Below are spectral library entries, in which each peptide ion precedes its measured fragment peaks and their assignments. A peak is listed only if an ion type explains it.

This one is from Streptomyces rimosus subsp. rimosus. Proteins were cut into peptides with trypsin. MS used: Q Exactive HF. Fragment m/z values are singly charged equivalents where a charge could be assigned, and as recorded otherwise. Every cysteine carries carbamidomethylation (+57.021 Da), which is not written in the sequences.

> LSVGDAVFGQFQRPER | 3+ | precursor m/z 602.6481
1692.8511=58 <y15>,
1605.8224=60 <y14>,
1506.7458=100 <y13>,
1334.7001=56 <y11>,
1164.5944=27 <y9>,
1147.5763=7 <y9-NH3>,
1017.5265=7 <y8>,
1000.4955=11 <y8-NH3>,
725.3730=9 <y12(2+)>,
632.3318=12 <y10(2+)>,
343.1639=11 <internal-VGDA>,
304.1628=11 <y2>,
276.1345=7 <internal-QF>,
244.0929=9 <internal-GDA>,
201.1236=27 <b2>,
183.1131=11 <b2-H2O>,
175.1196=62 <y1>,
173.1290=17 <a2>,
171.1131=9 <internal-AV>,
158.0924=9 <y1-NH3>,
143.1184=8 <internal-AV-CO>
Confidence in the match: near certain

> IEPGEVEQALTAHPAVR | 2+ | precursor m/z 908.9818
1574.8325=100 <y15>,
1557.8132=9 <y15-NH3>,
1477.7690=3 <y14>,
1420.7462=2 <y13>,
1291.7194=20 <y12>,
1192.6460=33 <y11>,
1175.6324=2 <y11-NH3>,
1063.6060=22 <y10>,
935.5464=25 <y9>,
864.5083=23 <y8>,
843.4365=2 <y16-H2O(2+)>,
778.9166=3 <y15-H2O(2+)>,
751.4253=24 <y7>,
650.3766=12 <y6>,
640.2937=9 <internal-PGEVEQ>,
625.3231=2 <b6>,
579.3378=16 <y5>,
512.2370=10 <internal-PGEVE>,
442.2790=41 <y4>,
383.1935=14 <internal-PGEV>,
345.2264=2 <y3>,
284.1257=27 <internal-EPG>,
274.1875=2 <y2>,
243.1343=6 <b2>,
229.1177=2 <internal-EV>,
215.1392=6 <a2>,
201.1232=2 <internal-EV-CO>,
187.0714=4 <internal-GE>,
175.1196=10 <y1>,
155.0818=5 <internal-PG>
Confidence in the match: near certain

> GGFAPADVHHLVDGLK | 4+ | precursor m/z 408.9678
1300.7043=18 <y12>,
1132.6187=7 <y10>,
1017.5903=5 <y9>,
918.5206=5 <y8>,
781.4590=15 <y7>,
657.3136=8 <internal-PADVHH>,
644.4030=10 <y6>,
602.3221=11 <y11(2+)>,
531.3178=4 <y5>,
520.2529=5 <internal-PADVH>,
459.7635=4 <y8(2+)>,
432.2447=5 <y4>,
317.2206=15 <y3>,
284.1252=10 <internal-PAD>,
262.1185=4 <b3>,
251.1505=5 <internal-HL>,
215.1032=4 <internal-DV>,
213.1597=4 <internal-LV>,
205.0974=4 <internal-GF>,
185.1656=7 <internal-LV-CO>,
177.1029=12 <internal-GF-CO>,
169.0976=9 <internal-AP>,
147.1133=28 <y1>,
141.1026=12 <internal-AP-CO>,
130.0869=21 <y1-NH3>,
129.1028=28 <y1-H2O>,
120.0814=100 <imm. F>,
115.0510=6 <b2>
Confidence in the match: near certain

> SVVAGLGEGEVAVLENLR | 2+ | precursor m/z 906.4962
1625.8960=4 <y16>,
1526.8217=26 <y15>,
1455.7845=48 <y14>,
1398.7612=16 <y13>,
1285.6793=100 <y12>,
1267.6628=6 <y12-H2O>,
1228.6588=20 <y11>,
1210.6495=2 <y11-H2O>,
1099.6147=53 <y10>,
1042.5950=11 <y9>,
913.5499=24 <y8>,
814.4809=32 <y7>,
743.4438=17 <y6>,
644.3748=23 <y5>,
566.3345=3 <b7-H2O>,
531.2905=11 <y4>,
527.3156=2 <b6>,
509.3146=3 <b6-H2O>,
414.2372=8 <b5>,
402.2473=10 <y3>,
396.2261=16 <b5-H2O>,
386.2422=4 <a5>,
357.2141=3 <b4>,
357.1772=2 <internal-LEN>,
341.2191=2 <internal-VAGL>,
339.2032=4 <b4-H2O>,
299.1723=2 <internal-AGLG>,
288.2042=3 <y2>,
286.1780=22 <b3>,
268.1650=4 <b3-H2O>,
244.0935=2 <internal-EN>,
242.1505=3 <internal-AGL>,
228.1349=10 <internal-NL>,
187.1084=26 <b2>,
187.0727=3 <internal-GE>,
175.1197=6 <y1>,
171.1133=5 <internal-VA>,
159.1134=13 <a2>,
143.1183=3 <internal-VA-CO>
Confidence in the match: near certain